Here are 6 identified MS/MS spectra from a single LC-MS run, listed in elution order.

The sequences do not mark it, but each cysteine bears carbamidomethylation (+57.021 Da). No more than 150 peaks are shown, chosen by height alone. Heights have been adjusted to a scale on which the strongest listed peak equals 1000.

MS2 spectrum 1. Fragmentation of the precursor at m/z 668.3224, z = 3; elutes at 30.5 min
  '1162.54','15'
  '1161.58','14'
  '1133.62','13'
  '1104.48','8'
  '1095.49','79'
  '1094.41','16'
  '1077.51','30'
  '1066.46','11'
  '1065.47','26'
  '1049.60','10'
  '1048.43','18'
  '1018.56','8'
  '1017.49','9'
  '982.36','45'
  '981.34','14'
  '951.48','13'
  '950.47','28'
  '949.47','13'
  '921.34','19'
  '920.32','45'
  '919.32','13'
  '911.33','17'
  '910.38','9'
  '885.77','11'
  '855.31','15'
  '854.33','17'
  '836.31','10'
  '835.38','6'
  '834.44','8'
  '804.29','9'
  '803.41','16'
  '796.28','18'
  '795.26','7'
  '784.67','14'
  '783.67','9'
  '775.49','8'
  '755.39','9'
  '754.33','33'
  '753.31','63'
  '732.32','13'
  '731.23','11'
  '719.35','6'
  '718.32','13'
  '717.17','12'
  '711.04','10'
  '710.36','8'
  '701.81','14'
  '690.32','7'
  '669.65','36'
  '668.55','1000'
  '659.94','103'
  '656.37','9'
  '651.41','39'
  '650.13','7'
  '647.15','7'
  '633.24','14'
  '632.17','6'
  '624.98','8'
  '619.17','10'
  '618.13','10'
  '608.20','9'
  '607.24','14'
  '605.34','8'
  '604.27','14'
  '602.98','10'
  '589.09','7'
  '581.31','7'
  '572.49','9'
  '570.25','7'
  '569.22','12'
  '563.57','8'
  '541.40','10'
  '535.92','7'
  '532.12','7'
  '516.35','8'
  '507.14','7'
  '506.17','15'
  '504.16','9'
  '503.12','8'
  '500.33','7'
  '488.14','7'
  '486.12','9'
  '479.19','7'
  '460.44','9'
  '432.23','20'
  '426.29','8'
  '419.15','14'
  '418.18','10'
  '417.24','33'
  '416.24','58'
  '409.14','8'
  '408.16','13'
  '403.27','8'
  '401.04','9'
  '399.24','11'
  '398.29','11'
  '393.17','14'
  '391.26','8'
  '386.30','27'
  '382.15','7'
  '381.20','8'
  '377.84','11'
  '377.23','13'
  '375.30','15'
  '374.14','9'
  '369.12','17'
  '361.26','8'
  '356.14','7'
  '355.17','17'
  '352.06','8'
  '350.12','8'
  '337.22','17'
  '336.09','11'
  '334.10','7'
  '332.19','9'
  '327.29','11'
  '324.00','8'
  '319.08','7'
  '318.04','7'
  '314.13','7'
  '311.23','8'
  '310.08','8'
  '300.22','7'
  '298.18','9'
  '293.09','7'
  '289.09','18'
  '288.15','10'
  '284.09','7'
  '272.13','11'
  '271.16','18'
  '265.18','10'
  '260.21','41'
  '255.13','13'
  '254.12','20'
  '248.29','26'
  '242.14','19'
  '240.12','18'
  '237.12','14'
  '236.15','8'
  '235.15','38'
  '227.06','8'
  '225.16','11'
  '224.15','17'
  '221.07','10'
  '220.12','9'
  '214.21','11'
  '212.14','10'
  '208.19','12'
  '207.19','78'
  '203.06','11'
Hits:
1) AYTTFGNSGSYTPSHAITK, probability 0.99
Monoisotopic mass: 2001.9432 Da | Explained intensity: 12% | Taxon: Bacillus subtilis | Order not shown by the fragments: A1-Y2, T4-F5, G6-N7, T18-K19
Interpreted peaks: 207.19 a2, 235.15 b2, 248.29 y2, 336.09 b3, 361.26 y3, 432.23 y4, 569.22 y5, 581.31 y11++, 624.98 y12++, 656.37 y6, 710.36 y14++, 753.31 y7, 754.33 y7 13C, 834.44 y16++, 854.33 y8, 1017.49 y9, 1104.48 y10, 1161.58 y11

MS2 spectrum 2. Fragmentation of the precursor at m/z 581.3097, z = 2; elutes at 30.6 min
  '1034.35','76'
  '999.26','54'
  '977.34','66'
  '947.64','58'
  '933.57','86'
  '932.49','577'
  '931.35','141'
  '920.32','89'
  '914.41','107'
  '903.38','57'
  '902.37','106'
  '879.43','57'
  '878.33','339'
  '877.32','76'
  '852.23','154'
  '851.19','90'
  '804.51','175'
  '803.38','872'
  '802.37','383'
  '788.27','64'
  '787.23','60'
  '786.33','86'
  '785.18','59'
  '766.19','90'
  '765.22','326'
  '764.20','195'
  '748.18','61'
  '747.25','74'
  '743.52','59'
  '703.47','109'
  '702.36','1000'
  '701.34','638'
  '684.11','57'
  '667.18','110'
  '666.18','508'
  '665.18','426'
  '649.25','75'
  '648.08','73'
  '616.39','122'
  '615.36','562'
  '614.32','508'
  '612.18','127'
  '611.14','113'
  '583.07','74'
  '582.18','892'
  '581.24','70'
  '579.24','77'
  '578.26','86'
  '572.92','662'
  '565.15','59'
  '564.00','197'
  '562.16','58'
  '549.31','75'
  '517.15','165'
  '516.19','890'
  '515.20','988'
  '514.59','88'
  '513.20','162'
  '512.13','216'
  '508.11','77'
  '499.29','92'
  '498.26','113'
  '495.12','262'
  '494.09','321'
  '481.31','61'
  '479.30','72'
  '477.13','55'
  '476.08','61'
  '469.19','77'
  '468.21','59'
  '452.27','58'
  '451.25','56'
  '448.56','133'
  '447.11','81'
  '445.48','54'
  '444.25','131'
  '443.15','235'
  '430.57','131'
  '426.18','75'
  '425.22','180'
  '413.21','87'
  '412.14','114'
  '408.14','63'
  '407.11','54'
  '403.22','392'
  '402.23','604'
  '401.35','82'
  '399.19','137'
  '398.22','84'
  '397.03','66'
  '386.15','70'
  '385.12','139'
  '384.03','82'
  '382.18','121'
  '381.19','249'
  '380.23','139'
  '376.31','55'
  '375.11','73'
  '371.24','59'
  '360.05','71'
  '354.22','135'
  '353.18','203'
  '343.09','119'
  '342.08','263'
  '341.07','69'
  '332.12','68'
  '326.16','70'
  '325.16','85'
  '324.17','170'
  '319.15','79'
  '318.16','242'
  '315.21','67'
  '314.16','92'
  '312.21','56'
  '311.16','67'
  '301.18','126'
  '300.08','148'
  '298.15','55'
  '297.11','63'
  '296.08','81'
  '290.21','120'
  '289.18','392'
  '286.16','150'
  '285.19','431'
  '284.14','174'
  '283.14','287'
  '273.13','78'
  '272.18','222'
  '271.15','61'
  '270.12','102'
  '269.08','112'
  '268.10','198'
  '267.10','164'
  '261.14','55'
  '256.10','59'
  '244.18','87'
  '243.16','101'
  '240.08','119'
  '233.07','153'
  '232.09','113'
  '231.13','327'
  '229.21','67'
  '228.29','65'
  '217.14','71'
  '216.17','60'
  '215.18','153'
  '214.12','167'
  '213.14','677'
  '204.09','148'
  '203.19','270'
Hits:
1) ETETSVLLNR, probability 0.99
Monoisotopic mass: 1160.6037 Da | Explained intensity: 18% | Taxon: Bacillus subtilis | Order not shown by the fragments: E1-T2, N9-R10
Interpreted peaks: 231.13 b2, 289.18 y2, 332.12 a3, 342.08 b3-H2O, 360.05 b3, 385.12 y3-NH3, 402.23 y3, 443.15 b4-H2O, 498.26 y4-NH3, 515.20 y4, 614.32 y5, 701.34 y6, 802.37 y7, 914.41 y8-NH3

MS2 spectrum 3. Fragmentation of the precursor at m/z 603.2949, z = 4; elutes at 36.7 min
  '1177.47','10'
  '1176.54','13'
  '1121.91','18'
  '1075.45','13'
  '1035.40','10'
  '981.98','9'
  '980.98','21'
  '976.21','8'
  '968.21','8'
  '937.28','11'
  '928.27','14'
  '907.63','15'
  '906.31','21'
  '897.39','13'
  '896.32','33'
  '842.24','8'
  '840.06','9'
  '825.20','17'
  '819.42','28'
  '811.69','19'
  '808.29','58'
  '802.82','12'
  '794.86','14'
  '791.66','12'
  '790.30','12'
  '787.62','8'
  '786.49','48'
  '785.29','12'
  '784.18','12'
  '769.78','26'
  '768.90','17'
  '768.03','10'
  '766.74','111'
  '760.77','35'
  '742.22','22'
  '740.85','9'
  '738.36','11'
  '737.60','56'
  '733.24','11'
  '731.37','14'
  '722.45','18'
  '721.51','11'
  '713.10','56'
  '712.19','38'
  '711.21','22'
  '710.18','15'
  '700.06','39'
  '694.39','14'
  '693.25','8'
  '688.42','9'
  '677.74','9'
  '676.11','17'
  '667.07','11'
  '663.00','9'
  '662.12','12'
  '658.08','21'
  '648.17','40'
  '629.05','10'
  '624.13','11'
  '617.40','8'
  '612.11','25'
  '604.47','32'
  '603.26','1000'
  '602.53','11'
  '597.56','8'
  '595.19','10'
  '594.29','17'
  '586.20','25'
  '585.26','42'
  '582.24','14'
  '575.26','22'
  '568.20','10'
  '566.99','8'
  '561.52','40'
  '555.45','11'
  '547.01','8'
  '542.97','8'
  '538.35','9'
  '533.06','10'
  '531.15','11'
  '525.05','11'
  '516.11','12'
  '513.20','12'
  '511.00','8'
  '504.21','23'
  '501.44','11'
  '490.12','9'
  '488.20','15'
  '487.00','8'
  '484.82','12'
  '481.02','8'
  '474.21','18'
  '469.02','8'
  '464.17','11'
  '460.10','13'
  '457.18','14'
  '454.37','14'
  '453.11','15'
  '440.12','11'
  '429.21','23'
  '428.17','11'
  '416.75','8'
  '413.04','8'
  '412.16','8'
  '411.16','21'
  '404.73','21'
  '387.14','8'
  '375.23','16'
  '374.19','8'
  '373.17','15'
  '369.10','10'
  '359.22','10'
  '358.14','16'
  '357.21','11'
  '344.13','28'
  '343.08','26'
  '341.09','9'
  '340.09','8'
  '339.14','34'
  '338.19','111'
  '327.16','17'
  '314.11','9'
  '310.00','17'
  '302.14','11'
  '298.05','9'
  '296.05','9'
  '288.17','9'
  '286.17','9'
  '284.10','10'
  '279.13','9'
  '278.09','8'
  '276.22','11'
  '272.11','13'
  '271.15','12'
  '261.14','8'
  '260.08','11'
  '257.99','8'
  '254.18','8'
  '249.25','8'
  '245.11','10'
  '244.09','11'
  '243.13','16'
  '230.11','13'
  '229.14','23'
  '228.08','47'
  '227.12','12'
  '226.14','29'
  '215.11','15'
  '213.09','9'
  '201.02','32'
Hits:
1) ISLSMRELEETPKADQEDYR, probability 0.99
Monoisotopic mass: 2409.1482 Da | Explained intensity: 15% | Taxon: Bacillus subtilis | Order not shown by the fragments: S4-R6, E7-L8, E9-T11, P12-K13, Y19-R20
Interpreted peaks: 201.02 b2, 286.17 a3, 314.11 b3, 338.19 y2, 453.11 y3, 561.52 y9++, 582.24 y4, 688.42 b6, 693.25 y5-NH3, 700.06 y17+++, 710.18 y5, 737.60 y18+++, 740.85 y12++, 766.74 y19+++, 825.20 y6, 896.32 y7, 897.39 y7 13C

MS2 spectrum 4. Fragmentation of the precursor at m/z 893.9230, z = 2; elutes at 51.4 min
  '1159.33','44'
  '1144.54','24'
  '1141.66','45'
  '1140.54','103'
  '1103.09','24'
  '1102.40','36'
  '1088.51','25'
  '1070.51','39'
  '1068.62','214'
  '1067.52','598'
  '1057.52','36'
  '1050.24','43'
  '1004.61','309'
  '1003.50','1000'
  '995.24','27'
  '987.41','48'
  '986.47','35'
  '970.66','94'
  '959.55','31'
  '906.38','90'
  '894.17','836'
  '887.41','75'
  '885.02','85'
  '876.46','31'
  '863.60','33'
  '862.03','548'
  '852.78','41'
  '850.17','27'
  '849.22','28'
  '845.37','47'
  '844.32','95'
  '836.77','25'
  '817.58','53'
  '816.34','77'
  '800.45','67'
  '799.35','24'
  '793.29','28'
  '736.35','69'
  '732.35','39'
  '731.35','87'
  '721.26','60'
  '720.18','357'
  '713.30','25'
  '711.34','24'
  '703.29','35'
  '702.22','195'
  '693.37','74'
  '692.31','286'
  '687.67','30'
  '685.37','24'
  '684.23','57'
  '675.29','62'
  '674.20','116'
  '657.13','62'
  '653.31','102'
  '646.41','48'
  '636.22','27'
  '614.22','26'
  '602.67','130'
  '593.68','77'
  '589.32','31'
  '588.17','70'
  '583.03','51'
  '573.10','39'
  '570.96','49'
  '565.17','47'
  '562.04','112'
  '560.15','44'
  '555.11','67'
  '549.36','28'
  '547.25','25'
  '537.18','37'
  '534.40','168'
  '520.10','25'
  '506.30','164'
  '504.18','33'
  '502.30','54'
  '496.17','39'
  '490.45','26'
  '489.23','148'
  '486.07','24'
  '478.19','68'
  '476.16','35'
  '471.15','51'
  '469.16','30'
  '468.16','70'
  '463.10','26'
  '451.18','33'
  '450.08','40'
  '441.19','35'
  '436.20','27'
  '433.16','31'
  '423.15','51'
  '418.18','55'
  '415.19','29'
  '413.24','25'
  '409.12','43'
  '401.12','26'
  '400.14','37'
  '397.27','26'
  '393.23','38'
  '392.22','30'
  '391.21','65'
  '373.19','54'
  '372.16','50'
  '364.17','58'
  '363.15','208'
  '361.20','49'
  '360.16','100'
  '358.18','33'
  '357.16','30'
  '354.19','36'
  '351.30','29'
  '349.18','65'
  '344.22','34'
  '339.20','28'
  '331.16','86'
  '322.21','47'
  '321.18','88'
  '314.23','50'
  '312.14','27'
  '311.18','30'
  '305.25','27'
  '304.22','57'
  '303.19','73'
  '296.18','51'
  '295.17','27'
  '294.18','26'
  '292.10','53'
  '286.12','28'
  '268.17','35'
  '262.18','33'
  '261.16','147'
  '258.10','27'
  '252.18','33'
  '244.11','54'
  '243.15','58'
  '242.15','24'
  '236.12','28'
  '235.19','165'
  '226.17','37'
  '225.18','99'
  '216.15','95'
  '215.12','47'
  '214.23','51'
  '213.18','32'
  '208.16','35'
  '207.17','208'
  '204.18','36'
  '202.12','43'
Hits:
1) GGSFFSHPGLM[Oxidation]FPSFR, probability 0.99
Monoisotopic mass: 1785.8297 Da | Explained intensity: 26% | Taxon: Bacillus subtilis | Order not shown by the fragments: G1-S3, G9-L10, P13-R16
Interpreted peaks: 202.12 b3, 321.18 a4, 331.16 b4-H2O, 349.18 b4, 478.19 b5-H2O, 489.23 y4-NH3, 496.17 b5, 506.30 y4, 534.40 y9++, 602.67 y10++, 653.31 y5, 692.31 a7, 702.22 b7-H2O, 703.29 b7-H2O 13C, 720.18 b7 or y12++, 799.35 b8-H2O, 800.45 y6, 885.02 parent-H2O++, 970.66 y8, 987.41 b10, 1067.52 y9, 1068.62 y9 13C

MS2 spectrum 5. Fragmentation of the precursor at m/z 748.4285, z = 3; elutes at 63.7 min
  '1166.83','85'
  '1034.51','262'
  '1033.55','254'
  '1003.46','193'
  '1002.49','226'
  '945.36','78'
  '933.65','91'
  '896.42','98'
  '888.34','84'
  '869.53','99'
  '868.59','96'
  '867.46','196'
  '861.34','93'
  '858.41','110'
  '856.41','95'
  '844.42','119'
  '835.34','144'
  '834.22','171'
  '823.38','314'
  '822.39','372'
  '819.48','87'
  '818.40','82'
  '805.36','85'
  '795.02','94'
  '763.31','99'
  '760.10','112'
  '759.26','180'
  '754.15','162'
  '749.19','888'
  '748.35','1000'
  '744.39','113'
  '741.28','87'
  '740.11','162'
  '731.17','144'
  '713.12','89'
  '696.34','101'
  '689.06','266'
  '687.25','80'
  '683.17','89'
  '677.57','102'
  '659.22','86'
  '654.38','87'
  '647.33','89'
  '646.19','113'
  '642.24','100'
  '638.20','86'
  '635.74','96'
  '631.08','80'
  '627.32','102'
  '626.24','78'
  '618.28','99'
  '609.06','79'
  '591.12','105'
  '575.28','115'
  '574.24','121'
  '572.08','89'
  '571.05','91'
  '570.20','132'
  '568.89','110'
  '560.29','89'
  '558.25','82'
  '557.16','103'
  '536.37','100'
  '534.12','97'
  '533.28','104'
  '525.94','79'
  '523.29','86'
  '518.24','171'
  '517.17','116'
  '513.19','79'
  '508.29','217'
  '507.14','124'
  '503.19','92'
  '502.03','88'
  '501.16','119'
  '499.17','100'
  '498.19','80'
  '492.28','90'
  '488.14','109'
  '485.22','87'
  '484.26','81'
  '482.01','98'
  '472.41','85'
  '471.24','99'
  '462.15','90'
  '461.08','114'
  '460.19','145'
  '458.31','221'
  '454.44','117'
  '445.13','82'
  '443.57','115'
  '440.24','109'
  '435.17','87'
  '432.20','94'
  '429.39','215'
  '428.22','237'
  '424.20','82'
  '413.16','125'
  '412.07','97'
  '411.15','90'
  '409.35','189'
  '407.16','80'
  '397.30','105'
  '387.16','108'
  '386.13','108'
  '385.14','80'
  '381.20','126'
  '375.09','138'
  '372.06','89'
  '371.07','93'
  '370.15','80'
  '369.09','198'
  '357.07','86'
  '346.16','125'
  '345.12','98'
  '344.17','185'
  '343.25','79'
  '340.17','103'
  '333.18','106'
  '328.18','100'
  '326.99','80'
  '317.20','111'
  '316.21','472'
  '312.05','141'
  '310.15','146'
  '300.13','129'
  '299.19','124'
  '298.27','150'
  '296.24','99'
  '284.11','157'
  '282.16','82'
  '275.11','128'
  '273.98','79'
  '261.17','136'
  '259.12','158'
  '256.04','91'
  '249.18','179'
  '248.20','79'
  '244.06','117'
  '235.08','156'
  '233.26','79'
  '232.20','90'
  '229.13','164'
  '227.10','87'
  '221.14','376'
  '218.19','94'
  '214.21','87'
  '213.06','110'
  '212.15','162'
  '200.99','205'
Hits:
1) ALIASGIQIPNYGSVLLTVADK, probability 0.99
Monoisotopic mass: 2242.2573 Da | Explained intensity: 12% | Taxon: Bacillus subtilis | Order not shown by the fragments: A1-I3, S5-G6, P10-Y12, A20-K22
Interpreted peaks: 298.27 b3, 333.18 y3, 369.09 b4, 432.20 y4, 513.19 b6, 533.28 y5, 626.24 b7, 646.19 y6, 689.06 y13++, 754.15 b8, 759.26 y7, 760.10 y7 13C, 858.41 y8, 867.46 b9, 868.59 b9 13C, 945.36 y9, 1002.49 y10

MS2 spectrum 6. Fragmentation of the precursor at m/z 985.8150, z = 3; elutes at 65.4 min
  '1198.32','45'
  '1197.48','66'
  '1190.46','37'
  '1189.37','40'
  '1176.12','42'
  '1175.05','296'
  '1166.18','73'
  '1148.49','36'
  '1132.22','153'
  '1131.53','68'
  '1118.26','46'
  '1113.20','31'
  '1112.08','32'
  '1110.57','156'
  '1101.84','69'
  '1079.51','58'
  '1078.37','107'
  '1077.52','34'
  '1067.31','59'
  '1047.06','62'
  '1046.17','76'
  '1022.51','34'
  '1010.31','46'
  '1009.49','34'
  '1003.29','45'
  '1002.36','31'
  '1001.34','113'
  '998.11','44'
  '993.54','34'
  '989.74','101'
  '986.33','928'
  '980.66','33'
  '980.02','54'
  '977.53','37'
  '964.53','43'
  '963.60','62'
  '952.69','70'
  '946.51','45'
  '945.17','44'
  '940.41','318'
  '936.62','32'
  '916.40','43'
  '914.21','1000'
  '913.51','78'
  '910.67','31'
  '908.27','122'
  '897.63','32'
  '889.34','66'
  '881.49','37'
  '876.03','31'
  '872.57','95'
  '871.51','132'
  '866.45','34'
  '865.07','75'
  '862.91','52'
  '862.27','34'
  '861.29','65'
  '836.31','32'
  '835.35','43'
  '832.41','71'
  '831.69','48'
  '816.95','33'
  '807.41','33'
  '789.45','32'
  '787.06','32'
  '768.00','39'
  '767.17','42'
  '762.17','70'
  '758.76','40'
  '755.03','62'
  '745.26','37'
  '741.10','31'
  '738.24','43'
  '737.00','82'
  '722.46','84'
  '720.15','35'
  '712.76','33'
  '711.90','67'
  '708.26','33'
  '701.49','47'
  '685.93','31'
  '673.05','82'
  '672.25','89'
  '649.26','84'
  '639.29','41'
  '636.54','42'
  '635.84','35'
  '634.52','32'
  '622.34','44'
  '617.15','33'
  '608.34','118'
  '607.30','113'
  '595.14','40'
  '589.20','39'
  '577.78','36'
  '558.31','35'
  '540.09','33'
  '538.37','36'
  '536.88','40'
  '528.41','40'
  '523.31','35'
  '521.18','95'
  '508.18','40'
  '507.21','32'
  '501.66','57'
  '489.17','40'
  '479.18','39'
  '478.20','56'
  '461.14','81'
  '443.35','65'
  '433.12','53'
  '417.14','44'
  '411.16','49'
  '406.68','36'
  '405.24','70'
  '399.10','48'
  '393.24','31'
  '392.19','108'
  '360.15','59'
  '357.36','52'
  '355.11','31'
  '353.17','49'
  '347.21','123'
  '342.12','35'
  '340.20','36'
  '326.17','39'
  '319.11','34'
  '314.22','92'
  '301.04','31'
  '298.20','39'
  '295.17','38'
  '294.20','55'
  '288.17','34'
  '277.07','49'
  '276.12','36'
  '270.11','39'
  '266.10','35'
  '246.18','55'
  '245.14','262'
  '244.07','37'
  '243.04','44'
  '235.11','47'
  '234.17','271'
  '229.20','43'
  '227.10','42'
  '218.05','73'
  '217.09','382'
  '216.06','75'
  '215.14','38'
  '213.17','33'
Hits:
1) TDPFFEQLVHGVLEHQDQLDEMISK, probability 0.99
Monoisotopic mass: 2954.4120 Da | Explained intensity: 32% | Taxon: Bacillus subtilis | Order not shown by the fragments: T1-D2, E6-L8, G11-L13, H15-Q16, D17-Q18, S24-K25
Interpreted peaks: 217.09 b2, 234.17 y2, 314.22 b3, 347.21 y3, 461.14 b4, 478.20 y4, 607.30 y5, 608.34 b5, 672.25 y11++, 722.46 y6, 737.00 y12++, 835.35 y7, 871.51 y15++, 914.21 y23+++, 940.41 y16++, 989.74 y17++, 1077.52 b9, 1078.37 y9, 1079.51 y9 13C, 1175.05 b20++ or y20++

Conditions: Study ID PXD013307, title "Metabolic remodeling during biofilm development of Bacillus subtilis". The sample was sourced from Bacillus subtilis subsp. subtilis NCIB 3610 = ATCC 6051 = DSM 10. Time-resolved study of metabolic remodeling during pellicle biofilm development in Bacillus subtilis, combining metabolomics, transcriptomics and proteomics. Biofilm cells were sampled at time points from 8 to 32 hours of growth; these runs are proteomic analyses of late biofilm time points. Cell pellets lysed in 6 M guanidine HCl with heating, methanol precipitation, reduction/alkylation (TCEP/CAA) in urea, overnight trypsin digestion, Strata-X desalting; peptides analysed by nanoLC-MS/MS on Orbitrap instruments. The sample: strain: NCIB 3610; material: pellicle biofilm cells; time: 28 h. The peptides come from proteins digested with trypsin. Fragmentation was carried out by HCD. The fragment scans are low resolution (about ±0.5 m/z).